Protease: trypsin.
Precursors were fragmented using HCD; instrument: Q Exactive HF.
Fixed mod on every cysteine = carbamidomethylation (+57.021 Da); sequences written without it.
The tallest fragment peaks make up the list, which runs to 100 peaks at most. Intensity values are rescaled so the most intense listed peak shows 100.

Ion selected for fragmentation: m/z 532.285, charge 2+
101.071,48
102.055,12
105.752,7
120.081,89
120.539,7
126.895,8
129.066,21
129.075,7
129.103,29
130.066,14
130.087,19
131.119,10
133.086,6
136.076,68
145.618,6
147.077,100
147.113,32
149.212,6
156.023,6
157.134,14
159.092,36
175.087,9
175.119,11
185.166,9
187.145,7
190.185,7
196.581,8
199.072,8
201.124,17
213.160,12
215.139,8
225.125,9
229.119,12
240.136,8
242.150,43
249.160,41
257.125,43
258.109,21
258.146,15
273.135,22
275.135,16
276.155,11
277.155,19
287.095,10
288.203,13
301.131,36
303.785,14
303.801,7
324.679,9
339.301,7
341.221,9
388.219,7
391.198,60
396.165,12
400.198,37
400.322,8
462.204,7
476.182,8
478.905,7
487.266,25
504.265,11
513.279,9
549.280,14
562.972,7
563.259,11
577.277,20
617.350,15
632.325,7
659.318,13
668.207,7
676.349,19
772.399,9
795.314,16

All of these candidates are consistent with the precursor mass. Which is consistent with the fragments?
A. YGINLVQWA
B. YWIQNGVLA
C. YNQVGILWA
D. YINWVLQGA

YINWVLQGA, listed as D. b and y ions matched in the spectrum: 0 for A, 0 for B, 0 for C and 7 for D.

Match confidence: confident
Peaks accounted for: Imm-Q at 101.071 | y2-H2O+ at 129.066 | Imm-Y at 136.076 | y2+ at 147.077 | Imm-W at 159.092 | a2+ at 249.160 | y3-H2O+ at 257.125 | y3-NH3+ at 258.109 | y3+ at 275.135 | b2+ at 277.155 | int VLQ at 341.221 | y4+ at 388.219 | b3+ at 391.198 | int NWV at 400.198 | int INWV at 513.279 | a4+ at 549.280 | b4+ at 577.277 | b5-NH3+ at 659.318 | b5+ at 676.349 | b6-NH3+ at 772.399